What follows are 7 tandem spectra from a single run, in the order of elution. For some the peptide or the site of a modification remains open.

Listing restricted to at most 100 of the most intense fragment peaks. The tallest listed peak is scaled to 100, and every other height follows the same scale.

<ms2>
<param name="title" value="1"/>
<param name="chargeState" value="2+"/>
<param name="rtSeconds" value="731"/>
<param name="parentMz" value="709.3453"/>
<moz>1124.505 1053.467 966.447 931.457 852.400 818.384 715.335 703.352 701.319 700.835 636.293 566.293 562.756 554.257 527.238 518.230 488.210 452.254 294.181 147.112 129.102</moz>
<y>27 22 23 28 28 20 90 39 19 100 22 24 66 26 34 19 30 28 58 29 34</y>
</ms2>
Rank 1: RSENIN[+0.9840]HNSAFK
How sure: more likely than not
Other possibilities: RSEN[+0.9840]INHNSAFK, less likely
Positional isomers that this scan does not fully resolve.
Species: Homo sapiens | Observed mass: 1416.676 Da
Peak labels (first sequence):
147.11	y1+
294.18	y2+
452.25	y4+
566.29	y5+
703.35	y6+
818.38	y7+
931.46	y8+
715.34	b6+
852.40	b7+
966.45	b8+
1053.47	b9+
527.24	b9++
1124.51	b10+
562.76	b10++
636.29	b11++
129.10	y1-H2O+
518.23	b9-H2O++
700.84	prec-NH3++

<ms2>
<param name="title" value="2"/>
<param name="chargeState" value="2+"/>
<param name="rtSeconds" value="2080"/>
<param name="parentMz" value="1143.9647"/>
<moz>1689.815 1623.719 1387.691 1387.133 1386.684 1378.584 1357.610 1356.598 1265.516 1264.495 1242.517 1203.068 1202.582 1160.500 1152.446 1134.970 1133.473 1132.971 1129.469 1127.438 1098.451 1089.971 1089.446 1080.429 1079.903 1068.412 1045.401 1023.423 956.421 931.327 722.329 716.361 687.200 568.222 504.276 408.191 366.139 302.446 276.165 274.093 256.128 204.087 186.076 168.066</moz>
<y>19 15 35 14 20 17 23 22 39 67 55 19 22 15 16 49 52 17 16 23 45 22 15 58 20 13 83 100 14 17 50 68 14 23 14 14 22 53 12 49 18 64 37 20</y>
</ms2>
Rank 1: SC[+57.0215]ESNSPFPVHPGTAEC[+57.0215]C[+57.0215]TK with a sodium ion in place of a proton (+21.982 Da); the site is not settled
How sure: about even
Other possibilities: -
Observed mass: 2285.915 Da
Peak labels:
408.19	y3+
568.22	y4+
1023.42	y9+
1160.50	y10+
1356.60	y12+
687.20	b6+
931.33	b8+
1127.44	b10+
1264.50	b11+
1242.52	y11-NH3+
1134.97	prec-H2O++
256.13	PGT internal
1357.61	y12+ iso1

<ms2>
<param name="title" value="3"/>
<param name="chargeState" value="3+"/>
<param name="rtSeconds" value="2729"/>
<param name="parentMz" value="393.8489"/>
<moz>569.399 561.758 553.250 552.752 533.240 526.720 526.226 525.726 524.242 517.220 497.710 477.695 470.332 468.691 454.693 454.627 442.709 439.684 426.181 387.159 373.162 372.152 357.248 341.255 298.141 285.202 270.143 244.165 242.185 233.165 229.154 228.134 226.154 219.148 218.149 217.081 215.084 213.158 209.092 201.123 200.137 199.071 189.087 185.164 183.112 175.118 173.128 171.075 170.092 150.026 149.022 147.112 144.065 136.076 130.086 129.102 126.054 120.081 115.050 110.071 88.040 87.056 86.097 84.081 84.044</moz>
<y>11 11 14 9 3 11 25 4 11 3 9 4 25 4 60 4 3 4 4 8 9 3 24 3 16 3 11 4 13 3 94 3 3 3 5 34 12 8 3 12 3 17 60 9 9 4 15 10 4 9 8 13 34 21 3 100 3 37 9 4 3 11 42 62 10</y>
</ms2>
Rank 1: no peptide assigned
Observed mass: 1178.525 Da

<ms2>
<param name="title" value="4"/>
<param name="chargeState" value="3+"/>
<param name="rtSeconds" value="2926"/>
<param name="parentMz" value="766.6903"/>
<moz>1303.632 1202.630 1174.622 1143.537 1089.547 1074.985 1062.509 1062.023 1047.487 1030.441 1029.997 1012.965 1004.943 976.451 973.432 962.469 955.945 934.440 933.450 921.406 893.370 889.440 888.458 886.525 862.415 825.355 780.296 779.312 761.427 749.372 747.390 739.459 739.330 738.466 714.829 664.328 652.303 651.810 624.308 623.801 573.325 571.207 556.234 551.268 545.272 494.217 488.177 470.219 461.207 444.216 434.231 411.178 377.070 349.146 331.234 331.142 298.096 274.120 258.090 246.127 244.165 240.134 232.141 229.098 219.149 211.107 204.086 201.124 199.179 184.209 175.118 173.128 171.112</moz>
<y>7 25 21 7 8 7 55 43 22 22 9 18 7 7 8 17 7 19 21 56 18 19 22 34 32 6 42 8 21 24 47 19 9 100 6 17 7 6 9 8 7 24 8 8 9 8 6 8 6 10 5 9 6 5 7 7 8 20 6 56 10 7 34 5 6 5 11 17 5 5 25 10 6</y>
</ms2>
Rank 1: C[+57.0215]LNNQQLHFLHIGSC[+57.0215]Q[+0.9840]DGR
How sure: highly likely
Other possibilities: -
Modifications: carbamidomethylation on C1, carbamidomethylation on C15 and deamidation on Q16 | Explained intensity: 21% | Species: Homo sapiens | Observed mass: 2297.049 Da
Peak labels:
175.12	y1+
232.14	y2+
780.30	y7+
893.37	y8+
1030.44	y9+
1143.54	y10+
955.95	y16++
1012.97	y17++
274.12	b2+
976.45	b16++
246.13	a2+

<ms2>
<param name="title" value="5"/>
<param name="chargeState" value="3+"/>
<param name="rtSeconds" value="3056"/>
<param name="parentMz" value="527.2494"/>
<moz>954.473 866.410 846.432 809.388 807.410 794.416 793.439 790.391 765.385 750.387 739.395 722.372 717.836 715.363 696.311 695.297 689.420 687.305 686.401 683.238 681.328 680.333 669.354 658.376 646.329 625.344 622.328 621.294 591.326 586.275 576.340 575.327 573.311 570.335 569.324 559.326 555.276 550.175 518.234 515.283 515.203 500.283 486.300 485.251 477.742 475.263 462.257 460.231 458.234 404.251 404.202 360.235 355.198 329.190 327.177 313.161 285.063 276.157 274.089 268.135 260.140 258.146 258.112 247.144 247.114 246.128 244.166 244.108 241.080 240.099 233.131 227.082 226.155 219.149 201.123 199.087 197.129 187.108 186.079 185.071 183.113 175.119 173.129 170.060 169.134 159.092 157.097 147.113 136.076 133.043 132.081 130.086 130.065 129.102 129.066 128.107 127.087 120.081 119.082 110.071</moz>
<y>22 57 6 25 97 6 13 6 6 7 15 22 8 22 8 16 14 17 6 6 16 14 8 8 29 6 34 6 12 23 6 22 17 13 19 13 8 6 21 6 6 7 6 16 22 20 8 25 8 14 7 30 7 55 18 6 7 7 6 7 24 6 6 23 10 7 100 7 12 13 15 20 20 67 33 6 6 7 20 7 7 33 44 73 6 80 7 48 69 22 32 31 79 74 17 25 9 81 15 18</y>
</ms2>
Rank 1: QDQRWGYC[+57.0215]LEPK
How sure: almost certain
Other possibilities: -
Modifications: carbamidomethylation on C8 | Explained intensity: 29% | Species: Homo sapiens | Observed mass: 1578.726 Da | Specificity: one end was not made by the enzyme
Peak labels:
147.11	y1+
244.17	y2+
187.11	y3++
646.33	y5+
809.39	y6+
866.41	y7+
129.10	y1-H2O+
130.09	y1-NH3+
226.16	y2-H2O+
355.20	y3-H2O+
518.23	y8-NH3++
586.28	DQRW internal
133.04	imm C(cam)
136.08	imm Y
159.09	imm W

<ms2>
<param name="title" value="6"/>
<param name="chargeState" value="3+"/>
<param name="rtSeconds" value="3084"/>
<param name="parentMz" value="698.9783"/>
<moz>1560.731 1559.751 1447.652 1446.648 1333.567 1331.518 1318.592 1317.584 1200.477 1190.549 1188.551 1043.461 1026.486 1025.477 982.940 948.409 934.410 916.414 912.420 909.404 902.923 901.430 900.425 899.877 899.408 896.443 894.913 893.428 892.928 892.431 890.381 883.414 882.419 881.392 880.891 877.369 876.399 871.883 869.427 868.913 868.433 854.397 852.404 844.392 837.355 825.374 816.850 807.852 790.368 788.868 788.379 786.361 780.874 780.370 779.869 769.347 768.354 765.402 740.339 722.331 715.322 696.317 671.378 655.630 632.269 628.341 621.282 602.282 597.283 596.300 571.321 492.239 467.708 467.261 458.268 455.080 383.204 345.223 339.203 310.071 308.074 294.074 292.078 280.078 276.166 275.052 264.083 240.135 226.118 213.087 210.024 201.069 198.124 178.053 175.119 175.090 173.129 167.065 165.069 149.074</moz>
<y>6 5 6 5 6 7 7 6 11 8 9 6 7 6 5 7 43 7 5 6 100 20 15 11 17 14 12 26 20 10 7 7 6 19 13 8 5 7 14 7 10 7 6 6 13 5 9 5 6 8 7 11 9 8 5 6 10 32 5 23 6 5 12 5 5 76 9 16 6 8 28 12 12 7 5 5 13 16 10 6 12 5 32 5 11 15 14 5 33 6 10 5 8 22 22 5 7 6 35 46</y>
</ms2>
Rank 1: no confident match
Observed mass: 2093.913 Da

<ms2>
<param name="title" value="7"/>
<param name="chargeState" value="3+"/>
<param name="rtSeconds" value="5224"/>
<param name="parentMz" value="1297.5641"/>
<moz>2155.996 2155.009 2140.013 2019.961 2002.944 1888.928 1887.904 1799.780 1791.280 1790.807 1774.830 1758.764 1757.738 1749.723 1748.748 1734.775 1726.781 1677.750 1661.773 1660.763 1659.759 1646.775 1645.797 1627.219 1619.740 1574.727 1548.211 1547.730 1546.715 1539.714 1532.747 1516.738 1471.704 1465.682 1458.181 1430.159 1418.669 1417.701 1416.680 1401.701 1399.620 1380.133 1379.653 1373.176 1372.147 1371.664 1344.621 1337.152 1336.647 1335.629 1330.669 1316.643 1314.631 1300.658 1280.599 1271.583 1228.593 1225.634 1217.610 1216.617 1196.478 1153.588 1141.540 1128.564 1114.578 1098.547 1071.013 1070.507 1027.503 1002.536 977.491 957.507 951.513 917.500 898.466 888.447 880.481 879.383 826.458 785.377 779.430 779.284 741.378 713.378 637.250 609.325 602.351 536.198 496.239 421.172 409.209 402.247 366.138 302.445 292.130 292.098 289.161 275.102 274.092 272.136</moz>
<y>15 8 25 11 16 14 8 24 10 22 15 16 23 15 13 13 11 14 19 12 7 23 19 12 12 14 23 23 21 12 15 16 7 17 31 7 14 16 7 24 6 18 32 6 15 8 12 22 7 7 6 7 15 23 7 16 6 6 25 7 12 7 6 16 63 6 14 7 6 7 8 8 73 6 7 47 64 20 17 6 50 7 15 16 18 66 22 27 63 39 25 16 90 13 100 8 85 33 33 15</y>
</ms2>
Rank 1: no peptide assigned
Observed mass: 3889.670 Da

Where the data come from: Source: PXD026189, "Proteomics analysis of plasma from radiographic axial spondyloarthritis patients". The sample comes from Homo sapiens. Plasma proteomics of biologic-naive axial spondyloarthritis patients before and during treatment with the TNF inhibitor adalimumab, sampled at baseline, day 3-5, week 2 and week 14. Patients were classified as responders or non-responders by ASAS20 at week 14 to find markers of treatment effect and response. Conditions of this sample: material: depleted plasma; time: baseline; treatment: none (pre-treatment); clinical group: axial spondyloarthritis, non-responder. The proteins underwent trypsin digestion. Data were collected on Q Exactive HF.